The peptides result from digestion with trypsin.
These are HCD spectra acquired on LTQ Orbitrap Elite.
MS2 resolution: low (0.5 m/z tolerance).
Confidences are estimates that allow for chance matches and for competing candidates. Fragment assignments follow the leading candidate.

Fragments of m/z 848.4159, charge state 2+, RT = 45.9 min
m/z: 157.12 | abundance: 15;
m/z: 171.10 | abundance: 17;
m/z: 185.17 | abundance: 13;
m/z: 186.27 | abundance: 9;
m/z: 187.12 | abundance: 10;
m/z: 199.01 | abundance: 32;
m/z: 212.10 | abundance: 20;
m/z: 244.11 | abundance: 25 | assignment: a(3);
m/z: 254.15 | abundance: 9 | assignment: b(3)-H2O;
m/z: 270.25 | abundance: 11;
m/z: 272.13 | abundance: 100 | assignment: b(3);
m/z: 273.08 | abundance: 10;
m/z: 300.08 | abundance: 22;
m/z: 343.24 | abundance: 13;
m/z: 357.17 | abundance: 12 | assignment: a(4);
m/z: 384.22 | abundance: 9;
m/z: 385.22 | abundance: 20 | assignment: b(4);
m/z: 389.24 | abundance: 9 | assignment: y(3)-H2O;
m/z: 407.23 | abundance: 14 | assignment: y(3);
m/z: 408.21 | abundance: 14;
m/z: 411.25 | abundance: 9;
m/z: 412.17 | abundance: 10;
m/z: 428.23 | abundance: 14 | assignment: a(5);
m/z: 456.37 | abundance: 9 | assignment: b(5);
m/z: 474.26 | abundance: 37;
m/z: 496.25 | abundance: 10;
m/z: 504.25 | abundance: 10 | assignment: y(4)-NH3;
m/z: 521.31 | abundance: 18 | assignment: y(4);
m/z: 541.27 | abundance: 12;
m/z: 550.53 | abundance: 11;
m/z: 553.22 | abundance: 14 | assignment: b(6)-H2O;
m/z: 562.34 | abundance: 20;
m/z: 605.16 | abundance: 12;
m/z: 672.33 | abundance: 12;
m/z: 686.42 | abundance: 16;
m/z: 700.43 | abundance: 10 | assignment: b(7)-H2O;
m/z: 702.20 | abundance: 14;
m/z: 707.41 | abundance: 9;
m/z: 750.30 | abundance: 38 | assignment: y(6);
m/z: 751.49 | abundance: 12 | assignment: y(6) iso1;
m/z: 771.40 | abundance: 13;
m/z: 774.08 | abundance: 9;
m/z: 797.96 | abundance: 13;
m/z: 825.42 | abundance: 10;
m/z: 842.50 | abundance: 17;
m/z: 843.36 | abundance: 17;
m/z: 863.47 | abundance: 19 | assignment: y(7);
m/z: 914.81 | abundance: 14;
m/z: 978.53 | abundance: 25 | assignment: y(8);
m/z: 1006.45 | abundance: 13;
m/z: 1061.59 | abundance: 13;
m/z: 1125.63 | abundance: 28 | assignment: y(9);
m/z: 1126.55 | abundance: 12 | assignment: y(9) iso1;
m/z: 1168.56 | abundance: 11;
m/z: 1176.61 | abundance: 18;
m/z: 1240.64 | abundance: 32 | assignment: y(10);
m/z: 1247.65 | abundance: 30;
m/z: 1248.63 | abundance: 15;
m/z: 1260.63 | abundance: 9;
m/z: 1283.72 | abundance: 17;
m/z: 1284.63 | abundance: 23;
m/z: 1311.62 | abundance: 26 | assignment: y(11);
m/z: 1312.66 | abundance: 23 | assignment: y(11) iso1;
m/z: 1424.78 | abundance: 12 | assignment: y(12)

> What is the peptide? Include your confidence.
DGVIADFDITQNM[+15.9949]IK (99%)

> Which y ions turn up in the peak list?
y3, y4, y6, y7, y8, y9, y10, y11 and y12.

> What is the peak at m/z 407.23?
The signal at m/z 407.23 corresponds to y(3), namely the last 3 residues (MIK), charge 1+.

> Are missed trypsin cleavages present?
Zero.